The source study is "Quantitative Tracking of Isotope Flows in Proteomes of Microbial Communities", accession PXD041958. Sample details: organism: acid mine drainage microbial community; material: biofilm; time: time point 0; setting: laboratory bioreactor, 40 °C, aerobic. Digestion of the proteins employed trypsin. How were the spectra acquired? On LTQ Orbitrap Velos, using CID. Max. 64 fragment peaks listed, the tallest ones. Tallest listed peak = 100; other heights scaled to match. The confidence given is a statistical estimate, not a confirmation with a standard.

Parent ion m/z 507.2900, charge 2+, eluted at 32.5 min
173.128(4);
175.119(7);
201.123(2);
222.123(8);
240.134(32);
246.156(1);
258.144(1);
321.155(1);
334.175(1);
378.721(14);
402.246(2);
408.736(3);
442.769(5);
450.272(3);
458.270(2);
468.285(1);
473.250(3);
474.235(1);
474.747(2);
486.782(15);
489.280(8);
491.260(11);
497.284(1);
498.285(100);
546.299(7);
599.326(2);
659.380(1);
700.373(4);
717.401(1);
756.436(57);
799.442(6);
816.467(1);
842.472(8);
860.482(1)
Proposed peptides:
* EKPLGSGVAR: 0.99
Formula: C43H76N14O14
Calculated monoisotopic mass: 1012.5665 Da
Mass error: -1.1 ppm
Cleavages seen: 8 of 9
Order taken from the database: G7-V8
What each peak is: 175.12 y(1)+; 240.13 b(2)-H2O+; 246.16 y(2)+; 258.14 b(2)+; 378.72 y(8)++; 402.25 y(4)+; 442.77 y(9)++; 450.27 b(4)-H2O+; 468.29 b(4)+; 489.28 y(5)+; 498.29 precursor-H2O++; 546.30 y(6)+; 659.38 y(7)+; 756.44 y(8)+